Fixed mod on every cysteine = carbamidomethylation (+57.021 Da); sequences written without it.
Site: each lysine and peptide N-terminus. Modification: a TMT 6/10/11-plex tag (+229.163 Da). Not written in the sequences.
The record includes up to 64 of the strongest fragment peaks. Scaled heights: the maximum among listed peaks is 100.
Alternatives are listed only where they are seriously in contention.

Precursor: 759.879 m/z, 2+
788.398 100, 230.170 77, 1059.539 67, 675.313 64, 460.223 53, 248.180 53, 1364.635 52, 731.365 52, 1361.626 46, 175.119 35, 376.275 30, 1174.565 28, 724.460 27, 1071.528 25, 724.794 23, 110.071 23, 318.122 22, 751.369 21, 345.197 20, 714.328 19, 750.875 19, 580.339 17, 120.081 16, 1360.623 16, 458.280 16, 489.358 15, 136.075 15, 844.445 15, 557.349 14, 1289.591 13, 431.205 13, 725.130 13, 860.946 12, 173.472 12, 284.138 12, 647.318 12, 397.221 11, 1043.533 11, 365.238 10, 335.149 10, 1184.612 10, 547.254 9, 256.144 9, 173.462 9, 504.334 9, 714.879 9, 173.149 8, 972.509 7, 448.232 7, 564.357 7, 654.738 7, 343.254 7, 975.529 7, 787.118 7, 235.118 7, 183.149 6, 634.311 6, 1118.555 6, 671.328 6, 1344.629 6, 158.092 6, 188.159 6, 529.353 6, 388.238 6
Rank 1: DDSQLPWLCR
Chance of being right: 99%
Modifications: only the fixed ones; Intensity explained: 56%; Cleavages seen: 9 of 9; Organism: Chaetomium thermophilum
Fragment ions: 158.09 is y1-NH3, 175.12 is y1, 230.17 is whole tag, 256.14 is int. PW-CO, 284.14 is int. PW, 318.12 is y2-NH3, 335.15 is y2, 345.20 is b1, 397.22 is int. LPW, 431.21 is y3-NH3, 448.23 is y3, 460.22 is b2, 547.25 is b3, 634.31 is y4, 647.32 is a4, 675.31 is b4, 731.37 is y5, 750.88 is precursor-H2O++, 751.37 is precursor-NH3++, 788.40 is b5, 844.45 is y6, 972.51 is y7, 1043.53 is a7, 1059.54 is y8, 1071.53 is b7, 1174.57 is y9, 1184.61 is b8

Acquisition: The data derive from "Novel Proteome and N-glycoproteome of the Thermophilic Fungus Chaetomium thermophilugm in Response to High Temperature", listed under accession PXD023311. The biological material was derived from Thermochaetoides thermophila. Digest: trypsin. Mass spectrometer: Q Exactive Plus. Fragmentation method: HCD.